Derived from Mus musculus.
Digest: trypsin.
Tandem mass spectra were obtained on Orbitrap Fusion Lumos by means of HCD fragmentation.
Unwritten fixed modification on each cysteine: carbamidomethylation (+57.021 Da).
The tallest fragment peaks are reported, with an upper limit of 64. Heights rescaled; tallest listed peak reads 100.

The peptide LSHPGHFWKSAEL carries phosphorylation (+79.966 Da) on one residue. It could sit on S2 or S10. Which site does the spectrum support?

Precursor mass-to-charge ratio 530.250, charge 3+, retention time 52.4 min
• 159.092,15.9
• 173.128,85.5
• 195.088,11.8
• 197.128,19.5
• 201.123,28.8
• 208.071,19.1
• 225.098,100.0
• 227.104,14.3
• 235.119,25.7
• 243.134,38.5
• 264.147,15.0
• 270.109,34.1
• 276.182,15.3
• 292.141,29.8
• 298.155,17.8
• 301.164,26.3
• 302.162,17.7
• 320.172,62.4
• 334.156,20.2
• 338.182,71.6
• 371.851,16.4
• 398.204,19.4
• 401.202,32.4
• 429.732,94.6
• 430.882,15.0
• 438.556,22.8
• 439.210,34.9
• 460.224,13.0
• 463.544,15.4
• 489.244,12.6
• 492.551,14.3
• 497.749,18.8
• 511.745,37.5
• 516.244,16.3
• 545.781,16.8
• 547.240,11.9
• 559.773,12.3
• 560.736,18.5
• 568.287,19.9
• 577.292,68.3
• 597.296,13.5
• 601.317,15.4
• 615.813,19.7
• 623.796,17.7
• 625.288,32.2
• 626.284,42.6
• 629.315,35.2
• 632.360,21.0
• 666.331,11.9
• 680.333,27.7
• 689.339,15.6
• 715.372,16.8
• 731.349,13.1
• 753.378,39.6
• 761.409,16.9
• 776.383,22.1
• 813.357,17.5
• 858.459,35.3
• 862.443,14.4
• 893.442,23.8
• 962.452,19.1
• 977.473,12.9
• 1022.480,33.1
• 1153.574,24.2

S10 bears the modification, and the peptide is LSHPGHFWKS[+79.9663]AEL. ion(s): b(3)+ at 338.182, y(10)++ at 626.284 and b(6)+ at 629.315 | fits: S10 | does not fit: S2.

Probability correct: 0.99
Peak assignments:
| m/z | ion |
|---|---|
| 159.092 | immonium W |
| 173.128 | a(2)+ |
| 201.123 | b(2)+ |
| 243.134 | y(2)-H2O+ |
| 292.141 | internal HPG |
| 320.172 | b(3)-H2O+ |
| 338.182 | b(3)+ |
| 401.202 | y(4)-H3PO4+ |
| 439.210 | internal PGHF |
| 463.544 | y(11)+++ |
| 492.551 | y(12)+++ |
| 545.781 | b(9)++ |
| 577.292 | y(10)-H3PO4++ |
| 601.317 | a(6)+ |
| 615.813 | b(11)-H3PO4++ |
| 625.288 | internal PGHFW |
| 626.284 | y(10)++ |
| 629.315 | b(6)+ |
| 680.333 | b(12)-H3PO4++ |
| 689.339 | y(12)-H3PO4++ |
| 715.372 | y(6)-H3PO4+ |
| 753.378 | internal PGHFWK |
| 776.383 | b(7)+ |
| 813.357 | y(6)+ |
| 862.443 | y(7)-H3PO4+ |
| 962.452 | b(8)+ |
| 1153.574 | y(10)-H3PO4+ |